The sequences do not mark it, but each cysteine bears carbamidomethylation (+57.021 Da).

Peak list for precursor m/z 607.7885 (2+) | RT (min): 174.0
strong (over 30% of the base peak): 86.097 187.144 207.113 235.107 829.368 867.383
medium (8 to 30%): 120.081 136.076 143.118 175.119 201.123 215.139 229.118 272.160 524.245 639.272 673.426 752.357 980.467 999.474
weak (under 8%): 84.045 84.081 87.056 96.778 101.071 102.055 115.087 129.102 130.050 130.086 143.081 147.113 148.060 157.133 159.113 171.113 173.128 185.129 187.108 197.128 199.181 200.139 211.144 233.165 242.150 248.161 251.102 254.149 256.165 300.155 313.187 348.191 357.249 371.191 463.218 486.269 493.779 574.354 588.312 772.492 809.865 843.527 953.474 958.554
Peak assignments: {"y1 +R": 175.119, "y4 +SFD": 524.245, "y5 +D": 639.272, "y6 +I": 752.357, "y7 +D": 867.383, "y8 +I": 980.467, "b2 +SF": 235.107, "b3 +I": 348.191, "b4 +D": 463.218, "a2": 207.113, "int ID-CO": 201.123, "int ID": 229.118, "immonium L/I": 86.097, "immonium F": 120.081}
Top hit: SFIDIDSFDR (0.99)
PTMs: none
Monoisotopic mass: 1213.5615 Da
Error: +0.8 ppm
Bonds covered: 6 of 9
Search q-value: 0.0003
Measured neutral mass: 1213.562 Da
Residues the ladder does not order: S1-F2, S7-D9

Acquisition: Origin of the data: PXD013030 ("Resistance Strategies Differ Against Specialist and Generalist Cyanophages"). Sample details: organism: Synechococcus; treatment: cyanophage infection. enzyme=trypsin. Fragmentation: HCD; instrument: Q Exactive.